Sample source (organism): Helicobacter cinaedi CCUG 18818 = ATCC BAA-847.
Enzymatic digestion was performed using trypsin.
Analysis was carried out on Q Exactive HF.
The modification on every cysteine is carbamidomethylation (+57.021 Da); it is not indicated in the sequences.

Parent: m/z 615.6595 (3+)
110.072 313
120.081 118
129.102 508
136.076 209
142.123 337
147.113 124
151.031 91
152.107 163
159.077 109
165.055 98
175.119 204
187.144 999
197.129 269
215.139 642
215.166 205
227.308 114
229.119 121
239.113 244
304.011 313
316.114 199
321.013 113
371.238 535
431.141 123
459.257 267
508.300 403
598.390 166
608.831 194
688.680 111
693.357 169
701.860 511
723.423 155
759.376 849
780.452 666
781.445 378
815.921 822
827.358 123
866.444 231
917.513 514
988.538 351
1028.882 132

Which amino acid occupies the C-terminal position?
Arginine, R.

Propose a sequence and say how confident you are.
LTLN[+0.9840]GEEVAHGSKHPVR, almost certain, 99%

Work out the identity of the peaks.
110.072 (Imm-H), 175.119 (y_1), 187.144 (a_2), 197.129 (b_2-H2O), 215.139 (b_2), 229.119 (int LN[+0.9840]), 316.114 (int GEE), 371.238 (y_3), 431.141 (int N[+0.9840]GEE), 459.257 (y_8++), 508.300 (y_4), 608.831 (y_11++), 693.357 (y_13-NH3++), 701.860 (y_13++), 723.423 (y_6), 759.376 (y_14++), 780.452 (y_7), 815.921 (y_15++), 866.444 (y_16++), 917.513 (y_8), 988.538 (y_9)